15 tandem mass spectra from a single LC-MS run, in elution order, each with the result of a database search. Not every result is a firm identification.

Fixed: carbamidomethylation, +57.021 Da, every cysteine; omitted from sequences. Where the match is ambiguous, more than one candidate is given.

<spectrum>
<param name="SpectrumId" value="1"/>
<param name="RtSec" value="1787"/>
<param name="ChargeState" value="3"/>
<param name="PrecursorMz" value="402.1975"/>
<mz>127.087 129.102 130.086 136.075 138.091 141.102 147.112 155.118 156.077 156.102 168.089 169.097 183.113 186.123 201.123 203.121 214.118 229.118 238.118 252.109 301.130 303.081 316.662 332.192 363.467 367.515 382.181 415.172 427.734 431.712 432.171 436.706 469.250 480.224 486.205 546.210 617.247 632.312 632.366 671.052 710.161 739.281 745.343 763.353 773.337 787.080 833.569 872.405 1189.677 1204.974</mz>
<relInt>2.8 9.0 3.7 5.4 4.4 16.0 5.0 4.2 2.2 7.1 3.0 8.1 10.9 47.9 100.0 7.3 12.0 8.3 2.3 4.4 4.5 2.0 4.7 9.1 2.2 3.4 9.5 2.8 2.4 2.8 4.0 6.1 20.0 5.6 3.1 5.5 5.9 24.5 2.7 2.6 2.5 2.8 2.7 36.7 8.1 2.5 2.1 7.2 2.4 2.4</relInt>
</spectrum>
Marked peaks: y1 = 147.112, y3 = 332.192, y4 = 469.250, y5 = 632.312, y5²⁺ = 316.662, y6 = 763.353, y6²⁺ = 382.181, y7²⁺ = 431.712, b2 = 229.118, y1-H2O = 129.102, y1-NH3 = 130.086, y8-NH3²⁺ = 480.224, a2 = 201.123, int. NV-CO = 186.123, int. NV = 214.118, int. HN = 252.109, int. YH = 301.130, int. YHN = 415.172, int. MYH = 432.171, int. YHNA = 486.205, int. MYHN = 546.210, imm Y = 136.075
Matches:
#1 DLNVMYHNAK (99%)
Formula: C52H81N15O16S
Precursor mass error: +0.0 ppm
Matched intensity: 72%
Bonds covered: 7 of 9

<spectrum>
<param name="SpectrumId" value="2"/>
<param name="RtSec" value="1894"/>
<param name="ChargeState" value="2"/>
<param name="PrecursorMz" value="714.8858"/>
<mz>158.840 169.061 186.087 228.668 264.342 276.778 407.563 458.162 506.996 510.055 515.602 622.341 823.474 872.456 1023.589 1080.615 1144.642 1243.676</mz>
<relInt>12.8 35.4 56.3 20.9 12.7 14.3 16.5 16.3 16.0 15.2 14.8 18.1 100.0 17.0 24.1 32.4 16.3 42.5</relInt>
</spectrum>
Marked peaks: y8 = 823.474, y10 = 1023.589, y11 = 1080.615, y12 = 1243.676, y12²⁺ = 622.341, b2 = 186.087, b2-NH3 = 169.061
Matches:
#1 GQYGTVGQGLHIAK (90%)
Formula: C63H101N19O19
Precursor mass error: +3.5 ppm
Matched intensity: 64%
Bonds covered: 4 of 13

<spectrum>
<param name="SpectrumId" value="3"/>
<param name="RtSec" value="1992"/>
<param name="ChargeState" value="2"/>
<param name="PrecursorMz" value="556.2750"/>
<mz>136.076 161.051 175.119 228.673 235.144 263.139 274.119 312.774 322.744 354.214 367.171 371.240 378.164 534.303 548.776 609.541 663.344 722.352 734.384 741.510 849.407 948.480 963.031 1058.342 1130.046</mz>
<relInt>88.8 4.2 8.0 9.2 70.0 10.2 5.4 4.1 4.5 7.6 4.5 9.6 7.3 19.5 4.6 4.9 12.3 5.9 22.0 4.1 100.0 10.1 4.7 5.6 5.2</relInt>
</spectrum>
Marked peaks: y1 = 175.119, y3 = 371.240, y4 = 534.303, y5 = 663.344, y6 = 734.384, y7 = 849.407, y8 = 948.480, b2 = 263.139, b3 = 378.164, y3-NH3 = 354.214, a2 = 235.144, imm Y = 136.076
Matches:
#1 YVDAEYPVR (99%)
Formula: C51H74N12O16
Precursor mass error: +0.8 ppm
Matched intensity: 85%
Bonds covered: 7 of 8

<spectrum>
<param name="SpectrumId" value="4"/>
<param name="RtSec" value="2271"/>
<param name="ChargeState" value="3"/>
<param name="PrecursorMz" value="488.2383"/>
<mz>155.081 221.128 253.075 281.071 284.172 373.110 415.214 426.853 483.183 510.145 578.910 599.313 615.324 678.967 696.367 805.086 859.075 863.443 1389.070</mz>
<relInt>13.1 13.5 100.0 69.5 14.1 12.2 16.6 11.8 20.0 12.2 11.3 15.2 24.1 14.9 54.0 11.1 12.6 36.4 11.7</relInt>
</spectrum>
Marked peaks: y2 = 284.172, y3 = 415.214, y5 = 615.324, y7 = 863.443, b5-H2O = 483.183
Matches:
#1 QAGDEVTFSIMHK (90%)
Formula: C63H99N17O21S
Precursor mass error: +0.6 ppm
Matched intensity: 23%
Bonds covered: 4 of 12

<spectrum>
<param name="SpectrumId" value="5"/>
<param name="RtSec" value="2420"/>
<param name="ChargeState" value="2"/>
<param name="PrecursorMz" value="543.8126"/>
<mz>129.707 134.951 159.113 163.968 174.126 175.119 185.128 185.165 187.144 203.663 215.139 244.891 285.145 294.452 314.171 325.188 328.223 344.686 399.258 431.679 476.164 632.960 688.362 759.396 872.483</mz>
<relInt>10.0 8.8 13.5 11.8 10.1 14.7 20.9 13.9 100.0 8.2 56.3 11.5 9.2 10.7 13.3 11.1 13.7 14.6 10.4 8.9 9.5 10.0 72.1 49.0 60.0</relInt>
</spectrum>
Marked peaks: y1 = 175.119, y6 = 688.362, y6²⁺ = 344.686, y7 = 759.396, y8 = 872.483, b2 = 215.139, b3 = 328.223, b4 = 399.258, a2 = 187.144, int. LA = 185.128
Matches:
#1 TILAPSLSER (90%)
Formula: C47H83N13O16
Precursor mass error: +2.4 ppm
Matched intensity: 72%
Bonds covered: 4 of 9

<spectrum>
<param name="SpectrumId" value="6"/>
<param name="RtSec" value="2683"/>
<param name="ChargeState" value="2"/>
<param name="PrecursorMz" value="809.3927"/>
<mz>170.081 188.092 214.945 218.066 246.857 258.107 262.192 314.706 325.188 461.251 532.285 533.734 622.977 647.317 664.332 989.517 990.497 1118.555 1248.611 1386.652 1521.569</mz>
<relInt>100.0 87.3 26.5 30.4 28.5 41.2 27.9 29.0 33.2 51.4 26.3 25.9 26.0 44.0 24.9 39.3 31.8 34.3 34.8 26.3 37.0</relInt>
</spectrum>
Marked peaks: y3 = 461.251, y4 = 532.285, y5 = 647.317, y9 = 989.517, y10 = 1118.555, b3 = 258.107
Matches:
#1 EAGLEESGVVDAWQK (90%)
Formula: C70H108N18O26
Precursor mass error: +1.6 ppm
Matched intensity: 29%
Bonds covered: 6 of 14

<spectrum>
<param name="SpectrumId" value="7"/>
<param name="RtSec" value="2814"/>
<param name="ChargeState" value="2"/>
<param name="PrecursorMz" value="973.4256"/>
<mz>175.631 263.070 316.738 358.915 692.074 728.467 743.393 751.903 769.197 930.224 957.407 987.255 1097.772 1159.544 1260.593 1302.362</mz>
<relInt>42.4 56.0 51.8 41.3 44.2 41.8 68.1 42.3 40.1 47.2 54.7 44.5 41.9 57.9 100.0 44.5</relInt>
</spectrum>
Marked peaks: y6 = 743.393, y10 = 1159.544, y11 = 1260.593, b2 = 263.070
Matches:
#1 M(+15.99)DFEFTGEETPEQLEK (90%)
Formula: C84H124N18O33S
Precursor mass error: +3.5 ppm
Matched intensity: 34%
Bonds covered: 4 of 15

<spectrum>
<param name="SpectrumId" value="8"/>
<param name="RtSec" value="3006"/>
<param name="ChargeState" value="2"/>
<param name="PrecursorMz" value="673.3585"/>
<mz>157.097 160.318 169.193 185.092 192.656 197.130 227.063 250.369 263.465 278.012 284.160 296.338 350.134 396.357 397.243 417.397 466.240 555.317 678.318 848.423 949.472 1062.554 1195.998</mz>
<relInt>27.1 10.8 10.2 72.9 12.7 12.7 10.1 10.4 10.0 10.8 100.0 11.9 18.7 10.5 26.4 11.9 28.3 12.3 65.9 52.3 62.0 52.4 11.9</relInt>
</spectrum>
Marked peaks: y7 = 949.472, y8 = 1062.554, b3 = 284.160, b4 = 397.243, y7-H2O²⁺ = 466.240, int. SP-CO = 157.097, int. SP = 185.092
Matches:
#1 VSPLLSTYFYR (60%)
#2 none of these (40%)

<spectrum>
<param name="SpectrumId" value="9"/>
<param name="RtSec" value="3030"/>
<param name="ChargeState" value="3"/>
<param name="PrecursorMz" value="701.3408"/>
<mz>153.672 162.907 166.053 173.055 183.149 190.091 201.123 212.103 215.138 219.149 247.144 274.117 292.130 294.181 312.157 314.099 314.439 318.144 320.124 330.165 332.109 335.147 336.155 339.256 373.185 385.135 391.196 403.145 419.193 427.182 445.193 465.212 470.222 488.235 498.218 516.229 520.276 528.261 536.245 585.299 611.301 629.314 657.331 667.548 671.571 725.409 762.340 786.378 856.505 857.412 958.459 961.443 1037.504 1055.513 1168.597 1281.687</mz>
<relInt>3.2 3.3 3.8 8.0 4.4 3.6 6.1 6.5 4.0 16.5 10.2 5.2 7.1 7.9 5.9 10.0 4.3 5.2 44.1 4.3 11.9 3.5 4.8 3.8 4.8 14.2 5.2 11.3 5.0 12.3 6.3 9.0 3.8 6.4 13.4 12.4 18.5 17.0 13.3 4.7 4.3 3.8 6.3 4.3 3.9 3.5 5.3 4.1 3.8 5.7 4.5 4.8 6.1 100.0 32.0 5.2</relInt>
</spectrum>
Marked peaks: y2 = 294.181, y4 = 520.276, y5 = 657.331, y6 = 786.378, y7 = 857.412, y8 = 958.459, y9 = 1055.513, y9²⁺ = 528.261, y10 = 1168.597, y11 = 1281.687, b2 = 173.055, b3 = 320.124, b4 = 419.193, y9-H2O = 1037.504, a3 = 292.130, a4 = 391.196, int. TI = 215.138, int. FV-CO = 219.149, int. FV = 247.144, int. DTI-H2O = 312.157, int. DDT-H2O = 314.099, int. DTI = 330.165, int. DDT = 332.109, int. ADDT = 403.145, int. DDTI = 445.193, int. PTAEH = 536.245
Matches:
#1 GDFVADDTILPTAEHPEFK (99%)
Formula: C95H140N22O32
Precursor mass error: +0.1 ppm
Matched intensity: 68%
Bonds covered: 12 of 18

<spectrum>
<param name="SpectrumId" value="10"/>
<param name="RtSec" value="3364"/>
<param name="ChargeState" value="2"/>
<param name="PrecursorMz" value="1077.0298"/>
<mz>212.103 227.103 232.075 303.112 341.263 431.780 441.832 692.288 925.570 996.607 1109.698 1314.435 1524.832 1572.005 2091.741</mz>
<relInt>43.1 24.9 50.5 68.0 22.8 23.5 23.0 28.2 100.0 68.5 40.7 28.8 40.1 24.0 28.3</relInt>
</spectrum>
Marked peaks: y8 = 925.570, y9 = 996.607, y10 = 1109.698, y14 = 1524.832, b2 = 232.075, b3 = 303.112, int. PE = 227.103
Matches:
#1 ACAYYDGDQLAPEVIQVLK (90%)
Formula: C96H149N23O31S
Precursor mass error: -2.8 ppm
Matched intensity: 64%
Bonds covered: 6 of 18

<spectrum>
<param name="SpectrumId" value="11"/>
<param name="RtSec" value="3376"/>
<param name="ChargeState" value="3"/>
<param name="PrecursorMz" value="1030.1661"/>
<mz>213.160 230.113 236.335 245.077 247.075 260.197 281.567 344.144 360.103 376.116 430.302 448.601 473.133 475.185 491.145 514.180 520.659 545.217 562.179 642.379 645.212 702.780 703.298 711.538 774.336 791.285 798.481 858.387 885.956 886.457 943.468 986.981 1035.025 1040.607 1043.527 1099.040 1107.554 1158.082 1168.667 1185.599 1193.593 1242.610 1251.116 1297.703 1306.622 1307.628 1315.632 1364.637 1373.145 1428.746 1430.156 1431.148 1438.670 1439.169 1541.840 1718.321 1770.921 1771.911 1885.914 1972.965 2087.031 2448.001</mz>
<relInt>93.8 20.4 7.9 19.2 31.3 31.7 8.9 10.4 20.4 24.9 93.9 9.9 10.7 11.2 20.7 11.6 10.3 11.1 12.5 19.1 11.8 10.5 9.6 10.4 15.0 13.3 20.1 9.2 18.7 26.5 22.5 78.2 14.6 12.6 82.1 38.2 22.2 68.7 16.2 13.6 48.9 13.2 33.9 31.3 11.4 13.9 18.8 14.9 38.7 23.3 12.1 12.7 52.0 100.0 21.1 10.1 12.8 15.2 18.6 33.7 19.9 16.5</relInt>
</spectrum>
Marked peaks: y2 = 260.197, y4 = 430.302, y6 = 642.379, y7 = 798.481, y9 = 1040.607, y10 = 1168.667, y11 = 1297.703, y12 = 1428.746, y13 = 1541.840, y15 = 1770.921, y15²⁺ = 885.956, y16 = 1885.914, y16²⁺ = 943.468, y17 = 1972.965, y17²⁺ = 986.981, y18²⁺ = 1043.527, y19²⁺ = 1107.554, y20²⁺ = 1158.082, y21²⁺ = 1193.593, y22²⁺ = 1251.116, y23²⁺ = 1315.632, y24²⁺ = 1373.145, y25²⁺ = 1438.670, b2 = 213.160, b6 = 703.298, b7 = 774.336, y18-NH3²⁺ = 1035.025, y19-NH3²⁺ = 1099.040, y22-NH3²⁺ = 1242.610, y23-H2O²⁺ = 1306.622, y24-NH3²⁺ = 1364.637, y25-NH3²⁺ = 1430.156, int. TQ = 230.113, int. DE = 245.077, int. MD = 247.075, int. DED = 360.103, int. MDE = 376.116, int. MDED = 491.145, y15²⁺ iso1 = 886.457, y25²⁺ iso1 = 1439.169, y15 iso1 = 1771.911
Matches:
#1 VIMDEDATQLSDNDLMEQIERPDGIIK (50%)
#2 VIMDEDATQLSDNDLMEQLERPDGIIK (50%)
Mass alone cannot separate the I and L versions.

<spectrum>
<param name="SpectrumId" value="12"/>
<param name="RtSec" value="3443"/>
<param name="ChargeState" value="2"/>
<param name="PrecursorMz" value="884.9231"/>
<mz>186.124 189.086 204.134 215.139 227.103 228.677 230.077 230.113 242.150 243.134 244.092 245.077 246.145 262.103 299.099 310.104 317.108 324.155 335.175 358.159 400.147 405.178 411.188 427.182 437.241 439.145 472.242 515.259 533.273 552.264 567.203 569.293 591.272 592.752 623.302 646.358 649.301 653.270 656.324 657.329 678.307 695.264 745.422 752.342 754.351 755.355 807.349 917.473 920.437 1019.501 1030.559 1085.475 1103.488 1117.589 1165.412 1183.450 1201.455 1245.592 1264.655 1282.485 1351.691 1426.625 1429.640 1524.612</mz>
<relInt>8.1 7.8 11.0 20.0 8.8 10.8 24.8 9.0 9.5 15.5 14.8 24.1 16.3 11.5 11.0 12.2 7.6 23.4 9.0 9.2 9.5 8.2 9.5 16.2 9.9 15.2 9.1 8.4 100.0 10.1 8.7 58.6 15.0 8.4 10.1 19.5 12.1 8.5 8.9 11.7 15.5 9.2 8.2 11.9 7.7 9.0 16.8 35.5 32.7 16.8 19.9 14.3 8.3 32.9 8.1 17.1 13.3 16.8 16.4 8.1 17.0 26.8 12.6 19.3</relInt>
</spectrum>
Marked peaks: y2 = 204.134, y3 = 335.175, y5 = 533.273, y6 = 646.358, y7 = 745.422, y9 = 917.473, y10 = 1030.559, y11 = 1117.589, y12 = 1264.655, y13 = 1351.691, b2 = 230.077, b3 = 317.108, y2-H2O = 186.124, y5-H2O = 515.259, b3-H2O = 299.099, b4-H2O = 400.147
Matches:
#1 DNSTSFSLGDVLPTMGK (99%)
Formula: C75H121N19O28S
Precursor mass error: -1.8 ppm
Matched intensity: 33%
Bonds covered: 12 of 16

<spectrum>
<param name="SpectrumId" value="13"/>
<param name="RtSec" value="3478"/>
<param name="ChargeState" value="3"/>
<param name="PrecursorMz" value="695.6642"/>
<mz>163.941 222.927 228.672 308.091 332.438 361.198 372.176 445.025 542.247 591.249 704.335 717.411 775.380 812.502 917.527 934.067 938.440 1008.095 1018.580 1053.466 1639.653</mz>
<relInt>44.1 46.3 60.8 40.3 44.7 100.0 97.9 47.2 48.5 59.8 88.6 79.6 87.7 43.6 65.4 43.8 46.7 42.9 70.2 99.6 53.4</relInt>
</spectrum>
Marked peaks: y2 = 361.198, y4 = 591.249, y5 = 704.335, y6 = 775.380, y7 = 938.440, y8 = 1053.466
Matches:
#1 ATFPGM(+15.99)AQVIDYAIDDWR (85%)
#2 ATFP(+15.99)GMAQVIDYAIDDWR (5%)
Same sequence; the site is what is uncertain.
Formula: C94H137N23O29S
Precursor mass error: +1.7 ppm
Matched intensity: 37%
Bonds covered: 6 of 17

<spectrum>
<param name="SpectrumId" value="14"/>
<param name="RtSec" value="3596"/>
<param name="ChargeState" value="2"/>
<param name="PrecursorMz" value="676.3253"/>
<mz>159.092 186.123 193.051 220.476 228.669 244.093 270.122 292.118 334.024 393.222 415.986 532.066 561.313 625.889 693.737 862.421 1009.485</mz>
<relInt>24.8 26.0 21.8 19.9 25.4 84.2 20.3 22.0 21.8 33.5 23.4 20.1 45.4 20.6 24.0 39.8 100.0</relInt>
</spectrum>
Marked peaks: y4 = 561.313, y6 = 862.421, y7 = 1009.485, b2 = 244.093, imm W = 159.092
Matches:
#1 NEVFWDWLSR (90%)
Formula: C64H86N16O17
Precursor mass error: +0.3 ppm
Matched intensity: 51%
Bonds covered: 4 of 9

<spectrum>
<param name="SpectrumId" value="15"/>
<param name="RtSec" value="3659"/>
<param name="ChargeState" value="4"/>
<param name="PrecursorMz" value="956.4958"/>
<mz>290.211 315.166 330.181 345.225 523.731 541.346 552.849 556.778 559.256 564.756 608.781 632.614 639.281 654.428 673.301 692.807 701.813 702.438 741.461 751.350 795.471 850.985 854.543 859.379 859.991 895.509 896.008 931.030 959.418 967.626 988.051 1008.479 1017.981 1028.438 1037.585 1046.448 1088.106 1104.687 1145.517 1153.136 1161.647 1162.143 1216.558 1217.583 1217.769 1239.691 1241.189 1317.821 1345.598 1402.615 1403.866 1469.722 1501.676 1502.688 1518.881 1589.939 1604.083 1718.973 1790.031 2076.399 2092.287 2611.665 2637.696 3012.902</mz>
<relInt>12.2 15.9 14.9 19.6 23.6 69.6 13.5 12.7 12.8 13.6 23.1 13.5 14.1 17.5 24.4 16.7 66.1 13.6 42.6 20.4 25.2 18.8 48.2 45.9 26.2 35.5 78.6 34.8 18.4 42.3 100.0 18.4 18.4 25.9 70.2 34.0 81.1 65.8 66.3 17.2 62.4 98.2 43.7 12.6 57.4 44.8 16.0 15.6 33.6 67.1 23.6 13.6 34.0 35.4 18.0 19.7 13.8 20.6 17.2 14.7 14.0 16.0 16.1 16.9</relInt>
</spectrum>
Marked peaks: y3 = 345.225, y5 = 541.346, y6 = 654.428, y7 = 741.461, y8 = 854.543, y9 = 967.626, y10 = 1104.687, y10²⁺ = 552.849, y11 = 1217.769, y13 = 1403.866, y13²⁺ = 702.438, y14 = 1518.881, y15 = 1589.939, y15²⁺ = 795.471, y16 = 1718.973, y16²⁺ = 859.991, y17 = 1790.031, y17²⁺ = 895.509, y18²⁺ = 931.030, y19²⁺ = 988.051, y20²⁺ = 1037.585, y21²⁺ = 1088.106, y22²⁺ = 1161.647, y24²⁺ = 1239.691, b9 = 959.418, b10 = 1046.448, b10²⁺ = 523.731, b11 = 1145.517, b12 = 1216.558, b12²⁺ = 608.781, b13 = 1345.598, b13²⁺ = 673.301, b14 = 1402.615, b14²⁺ = 701.813, b15 = 1501.676, b15²⁺ = 751.350, y16-H2O²⁺ = 850.985, y22-NH3²⁺ = 1153.136, b10-H2O = 1028.438, b11-NH3²⁺ = 564.756, b14-H2O²⁺ = 692.807, b20-H2O²⁺ = 1008.479, int. TVN = 315.166, y22²⁺ iso1 = 1162.143, b15 iso1 = 1502.688
Matches:
#1 VYTGTHGNESVAEGVFTVNAAEADSVIHLLSLPVGIR (90%)
#2 VYTGTHGNESVAEGVFTVNAAEADSVIHLLSLPIGVR (10%)
Another sequence also explains some of the peaks.
Formula: C169H268N46O55
Precursor mass error: -1.2 ppm
Matched intensity: 82%
Bonds covered: 24 of 36

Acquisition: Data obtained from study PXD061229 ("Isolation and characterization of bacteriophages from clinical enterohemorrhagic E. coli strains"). Experimental condition: organism: Escherichia phage; strain: phi315; material: CsCl-purified phage particles; shiga toxin gene: absent. Digestion: trypsin. Acquisition: HCD on Orbitrap Fusion Lumos.